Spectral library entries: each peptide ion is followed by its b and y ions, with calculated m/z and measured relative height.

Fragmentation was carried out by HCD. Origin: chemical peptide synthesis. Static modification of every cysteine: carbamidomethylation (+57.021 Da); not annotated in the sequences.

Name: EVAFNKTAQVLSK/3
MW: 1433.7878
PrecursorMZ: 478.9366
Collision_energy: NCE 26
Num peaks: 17
147.113 4 y1+
229.118 7 b2+
234.145 14 y2+
287.682 2 y5++
323.200 2 y6++
347.229 12 y3+
437.771 14 y8++
446.297 14 y4+
494.793 56 y9++
568.327 54 y10++
574.356 14 y5+
603.846 100 y11++
645.393 13 y6+
653.380 4 y12++
746.441 19 y7+
874.536 4 y8+
988.579 2 y9+

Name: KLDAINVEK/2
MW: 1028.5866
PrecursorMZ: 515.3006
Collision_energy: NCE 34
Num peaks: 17
147.113 78 y1+
242.186 15 b2+
276.155 46 y2+
328.192 5 b6++
357.213 17 b3+
375.224 24 y3+
428.250 17 b4+
451.253 2 y8++
489.267 49 y4+
541.334 22 b5+
602.351 17 y5+
655.377 39 b6+
673.388 34 y6+
754.446 29 b7+
788.415 100 y7+
883.488 20 b8+
901.499 71 y8+

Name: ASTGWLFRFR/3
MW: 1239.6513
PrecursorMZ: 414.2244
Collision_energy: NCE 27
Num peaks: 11
159.076 10 b2+
175.119 6 y1+
313.182 3 y4++
322.187 2 y2+
369.724 8 y5++
462.764 16 y6++
491.275 69 y7++
541.798 100 y8++
585.314 66 y9++
625.357 2 y4+
738.441 2 y5+

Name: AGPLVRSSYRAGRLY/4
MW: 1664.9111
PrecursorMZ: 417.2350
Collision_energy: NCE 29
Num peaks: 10
129.066 6 b2+
182.081 2 y1+
410.223 1 y10+++
443.246 12 y11+++
480.941 35 y12+++
508.288 3 y4+
513.291 83 y13+++
532.299 100 y14+++
536.780 2 y9++
579.325 1 y5+

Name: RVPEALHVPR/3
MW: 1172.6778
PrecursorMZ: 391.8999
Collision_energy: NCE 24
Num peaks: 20
175.119 9 y1+
241.640 2 b4++
254.653 100 y4++
256.177 9 b2+
272.172 38 y2+
277.158 5 b5++
311.195 16 y5++
346.714 18 y6++
371.240 66 y3+
402.230 47 b7++
451.764 9 b8++
459.761 13 y8++
482.272 36 b4+
508.299 88 y4+
509.296 24 y9++
553.309 86 b5+
621.383 9 y5+
666.393 82 b6+
692.420 3 y6+
918.516 2 y8+